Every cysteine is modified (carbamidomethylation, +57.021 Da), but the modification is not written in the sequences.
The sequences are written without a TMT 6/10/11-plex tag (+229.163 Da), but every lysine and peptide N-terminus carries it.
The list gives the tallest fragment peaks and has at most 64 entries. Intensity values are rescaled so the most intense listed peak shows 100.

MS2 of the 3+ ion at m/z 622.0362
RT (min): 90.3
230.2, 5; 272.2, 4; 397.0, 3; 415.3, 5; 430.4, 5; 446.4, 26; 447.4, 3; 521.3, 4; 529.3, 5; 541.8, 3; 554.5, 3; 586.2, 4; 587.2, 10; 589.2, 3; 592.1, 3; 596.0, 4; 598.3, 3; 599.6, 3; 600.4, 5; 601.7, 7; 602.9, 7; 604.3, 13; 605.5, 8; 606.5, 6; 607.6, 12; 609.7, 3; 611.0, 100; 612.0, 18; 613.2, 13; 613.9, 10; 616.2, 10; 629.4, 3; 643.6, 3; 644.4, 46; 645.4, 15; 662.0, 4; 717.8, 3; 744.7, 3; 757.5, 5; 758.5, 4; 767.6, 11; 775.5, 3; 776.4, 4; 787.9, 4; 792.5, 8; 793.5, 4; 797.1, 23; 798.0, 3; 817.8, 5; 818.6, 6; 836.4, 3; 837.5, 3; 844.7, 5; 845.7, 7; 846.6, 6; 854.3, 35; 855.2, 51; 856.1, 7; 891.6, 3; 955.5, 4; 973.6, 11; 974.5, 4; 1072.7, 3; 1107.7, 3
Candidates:
* TVVDLSEVYKPR (very strong)
Calculated monoisotopic mass: 1863.0871 Da; Matched intensity: 50%; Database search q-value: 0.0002; Protein match: Coiled-coil domain-containing protein 93 (CCDC93, Q567U6); Protein positions: 168-179; Species: Homo sapiens; Measured neutral mass: 1863.087 Da
Assignments: 272.2: y2+; 430.4: b2+; 446.4: y5++; 529.3: b3+; 554.5: y7++; 611.0: y8++; 616.2: precursor-H2O+++; 629.4: y3+; 644.4: b4+; 645.4: b4+ isotope; 757.5: b5+; 767.6: y11++; 792.5: y4+; 793.5: y4+ isotope; 797.1: b10++; 844.7: b6+; 845.7: b11++; 891.6: y5+; 973.6: b7+; 974.5: b7+ isotope; 1072.7: b8+; 1107.7: y7+

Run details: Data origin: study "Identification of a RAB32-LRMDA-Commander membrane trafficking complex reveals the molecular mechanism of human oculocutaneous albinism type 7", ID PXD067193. Source species: Homo sapiens. Experimental condition: material: GFP-trap pulldown from cultured cells; treatment: GFP-trap pull-down; method: TMT 10plex, high-pH fractionated, SPS-MS3, Proteome Discoverer result file. The proteins underwent trypsin digestion. Fragmentation mode: CID. Fragments were measured at unit resolution, so match them within 0.5 m/z.